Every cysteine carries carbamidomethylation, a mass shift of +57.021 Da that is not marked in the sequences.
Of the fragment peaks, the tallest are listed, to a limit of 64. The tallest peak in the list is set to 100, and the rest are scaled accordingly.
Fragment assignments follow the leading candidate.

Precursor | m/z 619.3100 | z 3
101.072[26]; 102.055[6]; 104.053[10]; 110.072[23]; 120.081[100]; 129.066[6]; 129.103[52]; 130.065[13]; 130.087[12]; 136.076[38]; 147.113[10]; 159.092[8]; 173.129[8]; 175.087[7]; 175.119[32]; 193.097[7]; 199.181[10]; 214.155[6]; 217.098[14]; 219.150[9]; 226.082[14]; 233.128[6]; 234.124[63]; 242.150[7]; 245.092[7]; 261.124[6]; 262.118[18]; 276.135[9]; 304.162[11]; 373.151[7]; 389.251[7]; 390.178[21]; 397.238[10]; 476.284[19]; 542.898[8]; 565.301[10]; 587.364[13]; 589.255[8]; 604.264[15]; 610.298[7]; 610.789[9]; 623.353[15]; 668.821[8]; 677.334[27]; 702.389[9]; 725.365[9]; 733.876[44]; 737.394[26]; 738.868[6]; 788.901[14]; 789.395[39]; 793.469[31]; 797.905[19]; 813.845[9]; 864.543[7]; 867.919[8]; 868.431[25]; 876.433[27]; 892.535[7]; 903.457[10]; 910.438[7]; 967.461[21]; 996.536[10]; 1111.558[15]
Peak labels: 101.072 -> Imm-Q, 104.053 -> Imm-M, 120.081 -> Imm-F, 175.119 -> y1, 214.155 -> internal QL-CO, 234.124 -> a2, 242.150 -> internal QL, 245.092 -> b2-NH3, 262.118 -> b2, 276.135 -> internal FQ, 373.151 -> b3-NH3, 389.251 -> y3, 390.178 -> b3, 476.284 -> y4, 623.353 -> y5, 668.821 -> y11-NH3 2+, 677.334 -> y11 2+, 725.365 -> y12-NH3 2+, 733.876 -> y12 2+, 737.394 -> y6, 788.901 -> y13-H2O 2+, 789.395 -> y13-NH3 2+, 797.905 -> y13 2+, 868.431 -> y7, 996.536 -> y8, 1111.558 -> y9
Possible identities:
1) NFQLNQDKMNFSTLR (prob. 99%)
Modifications: none | Calculated monoisotopic mass: 1854.9047 Da | Mass error: +1.9 ppm | Intensity explained: 55% | Protein match: Proteasome maturation protein (POMP, Q9Y244) | Protein positions: 54-68 | Order taken from the database: N1-F2, N5-Q6, T13-L14

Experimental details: Species of origin: Homo sapiens. Conditions of this sample: strain: K562; material: cytoplasmic fraction; extract: total protein; method: nanoLC-MS/MS Q Exactive Plus, data-dependent. Proteins were subjected to digestion with trypsin. Fragmentation used: HCD.